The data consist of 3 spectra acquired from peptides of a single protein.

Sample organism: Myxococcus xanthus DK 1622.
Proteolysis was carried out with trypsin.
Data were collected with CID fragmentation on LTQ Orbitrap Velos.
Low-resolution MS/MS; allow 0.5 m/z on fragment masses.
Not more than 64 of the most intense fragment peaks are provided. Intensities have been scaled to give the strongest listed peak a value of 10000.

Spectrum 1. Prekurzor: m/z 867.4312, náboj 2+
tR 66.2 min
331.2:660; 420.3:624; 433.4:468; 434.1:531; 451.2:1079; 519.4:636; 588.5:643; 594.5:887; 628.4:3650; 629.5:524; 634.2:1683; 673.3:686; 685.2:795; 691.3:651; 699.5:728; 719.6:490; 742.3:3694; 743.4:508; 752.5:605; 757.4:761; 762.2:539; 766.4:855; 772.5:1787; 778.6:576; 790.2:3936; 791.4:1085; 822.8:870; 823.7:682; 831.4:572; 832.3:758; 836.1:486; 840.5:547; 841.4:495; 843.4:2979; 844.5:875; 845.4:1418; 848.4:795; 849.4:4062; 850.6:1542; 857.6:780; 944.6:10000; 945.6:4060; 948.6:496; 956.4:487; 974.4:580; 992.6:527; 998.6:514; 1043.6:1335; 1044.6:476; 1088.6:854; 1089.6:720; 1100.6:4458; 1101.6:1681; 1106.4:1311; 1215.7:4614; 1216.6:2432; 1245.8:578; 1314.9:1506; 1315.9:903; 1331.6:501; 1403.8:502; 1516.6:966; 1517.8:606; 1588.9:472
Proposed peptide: AMGC[Carbamidomethyl]VDGVTTNPSLLAK
Assignment confidence: confident, 99%
Fragment annotation:
- y(3), 331.2
- y(6), 628.4
- y(7), 742.3
- y(8), 843.4
- y(9), 944.6
- y(10), 1043.6
- y(11), 1100.6
- y(12), 1215.7
- y(15)++, 766.4
- b(6), 634.2
- b(7), 691.3
- b(8), 790.2
- b(11), 1106.4
- b(15), 1516.6
- y(15)-H2O++, 757.4
- b(7)-H2O, 673.3
- b(10)-H2O, 974.4
- a(8), 762.2
- y(6) 13C, 629.5
- y(7) 13C, 743.4
- y(8) 13C, 844.5
- y(9) 13C, 945.6
- y(10) 13C, 1044.6
- y(11) 13C, 1101.6
- y(12) 13C, 1216.6
- b(15) 13C, 1517.8

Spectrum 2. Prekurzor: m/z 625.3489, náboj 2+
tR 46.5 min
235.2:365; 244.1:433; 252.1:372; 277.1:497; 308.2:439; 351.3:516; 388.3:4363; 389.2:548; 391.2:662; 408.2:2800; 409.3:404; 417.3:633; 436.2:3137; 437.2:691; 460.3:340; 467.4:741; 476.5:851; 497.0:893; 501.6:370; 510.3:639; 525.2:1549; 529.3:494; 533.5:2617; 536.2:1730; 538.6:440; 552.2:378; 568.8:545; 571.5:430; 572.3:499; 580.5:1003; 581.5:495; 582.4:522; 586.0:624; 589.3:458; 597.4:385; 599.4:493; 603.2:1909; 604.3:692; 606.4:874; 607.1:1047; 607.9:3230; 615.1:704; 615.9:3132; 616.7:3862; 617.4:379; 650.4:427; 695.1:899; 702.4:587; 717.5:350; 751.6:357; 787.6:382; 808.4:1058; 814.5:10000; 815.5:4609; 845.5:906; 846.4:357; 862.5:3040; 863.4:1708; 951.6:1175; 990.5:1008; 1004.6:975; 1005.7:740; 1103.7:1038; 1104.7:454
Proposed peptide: LANHPLTDAGIK
Assignment confidence: confident, 99%
Fragment annotation:
- y(4), 388.3
- y(7), 717.5
- y(8), 814.5
- y(9), 951.6
- y(9)++, 476.5
- y(11)++, 568.8
- b(4), 436.2
- b(8), 862.5
- b(10), 990.5
- b(11), 1103.7
- b(8)-NH3, 845.5
- a(4), 408.2
- y(10)++ or b(5), 533.5
- precursor-H2O++, 616.7
- y(4) 13C, 389.2
- b(4) 13C, 437.2
- y(8) 13C, 815.5
- b(8)-NH3 13C, 846.4
- b(8) 13C, 863.4
- b(11) 13C, 1104.7

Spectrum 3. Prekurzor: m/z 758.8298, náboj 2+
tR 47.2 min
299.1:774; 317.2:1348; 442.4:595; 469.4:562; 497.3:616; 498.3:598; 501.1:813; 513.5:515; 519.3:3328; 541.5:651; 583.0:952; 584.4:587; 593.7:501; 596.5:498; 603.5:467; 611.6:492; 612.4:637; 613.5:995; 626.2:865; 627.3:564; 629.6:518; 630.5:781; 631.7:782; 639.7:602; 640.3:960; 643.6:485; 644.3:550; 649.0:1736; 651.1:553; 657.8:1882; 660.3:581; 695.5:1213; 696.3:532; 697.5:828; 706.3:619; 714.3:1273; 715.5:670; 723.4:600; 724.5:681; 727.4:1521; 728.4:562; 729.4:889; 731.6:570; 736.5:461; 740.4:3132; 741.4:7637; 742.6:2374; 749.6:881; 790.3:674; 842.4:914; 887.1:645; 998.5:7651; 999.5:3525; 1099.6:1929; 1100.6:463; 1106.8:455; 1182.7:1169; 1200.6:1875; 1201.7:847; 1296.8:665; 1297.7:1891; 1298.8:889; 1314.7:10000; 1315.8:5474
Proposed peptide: AHAMGC[Carbamidomethyl]VDGVTTNPS
Assignment confidence: confident, 99%
Fragment annotation:
- y(3), 317.2
- y(5), 519.3
- y(14)++, 723.4
- b(7), 727.4
- b(8), 842.4
- b(10), 998.5
- b(11), 1099.6
- b(12), 1200.6
- b(13), 1314.7
- b(13)++, 657.8
- y(14)-H2O++, 714.3
- b(12)-H2O, 1182.7
- b(13)-NH3, 1297.7
- b(7) 13C, 728.4
- b(10) 13C, 999.5
- b(11) 13C, 1100.6
- b(12) 13C, 1201.7
- b(13)-NH3 13C, 1298.8
- b(13) 13C, 1315.8

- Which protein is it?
  Probable transaldolase (tal, Q1CZW4).

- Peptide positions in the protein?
  AHAMGCVDGVTTNPS (16-30), AMGCVDGVTTNPSLLAK (18-34), LANHPLTDAGIK (193-204).

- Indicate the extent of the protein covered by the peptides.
  The sequence coverage is 31 of 223 residues, equal to 14%.